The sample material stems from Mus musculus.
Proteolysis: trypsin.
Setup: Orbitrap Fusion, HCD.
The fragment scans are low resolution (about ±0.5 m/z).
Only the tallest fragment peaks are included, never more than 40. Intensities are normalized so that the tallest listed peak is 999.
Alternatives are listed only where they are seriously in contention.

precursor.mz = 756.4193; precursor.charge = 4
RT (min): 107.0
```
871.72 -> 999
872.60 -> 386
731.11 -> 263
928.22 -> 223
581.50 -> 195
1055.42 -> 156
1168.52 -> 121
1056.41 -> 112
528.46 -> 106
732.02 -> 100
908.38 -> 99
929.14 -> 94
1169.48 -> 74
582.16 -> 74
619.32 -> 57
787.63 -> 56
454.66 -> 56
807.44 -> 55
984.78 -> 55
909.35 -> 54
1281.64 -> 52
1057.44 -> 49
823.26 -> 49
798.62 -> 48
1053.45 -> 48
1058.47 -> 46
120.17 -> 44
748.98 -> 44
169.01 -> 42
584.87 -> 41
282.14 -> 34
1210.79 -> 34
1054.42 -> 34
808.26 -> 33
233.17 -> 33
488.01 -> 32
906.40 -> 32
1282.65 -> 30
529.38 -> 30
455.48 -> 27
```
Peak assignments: 731.11 y13^2; 787.63 y14^2 +L; 823.26 y15^2 +A; 871.72 y16^2 +P; 581.50 y16^3; 928.22 y17^2 +L; 619.32 y17^3; 984.78 y18^2 +I; 908.38 b8; 454.66 b8^2; 1055.42 b9 +F; 528.46 b9^2; 1168.52 b10 +I; 584.87 b10^2; 1281.64 b11 +L; 169.01 b2-NH3; 120.17 immonium F; 909.35 b8+i; 1056.41 b9+i; 1169.48 b10+i; 1282.65 b11+i
Leading candidate: KGSQECFQFILPALPHAIDLLRDAIVK (0.90)
Elemental formula: C139H224N36O37S
Calculated mass: 3021.6474 Da
Precursor error: +0.2 ppm
Share of listed intensity explained: 70%
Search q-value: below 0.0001
From protein: Gephyrin (Gphn, Q8BUV3)
Position in protein: 149-175
Organism: Mus musculus
Order taken from the database: K1-Q8, P15-K27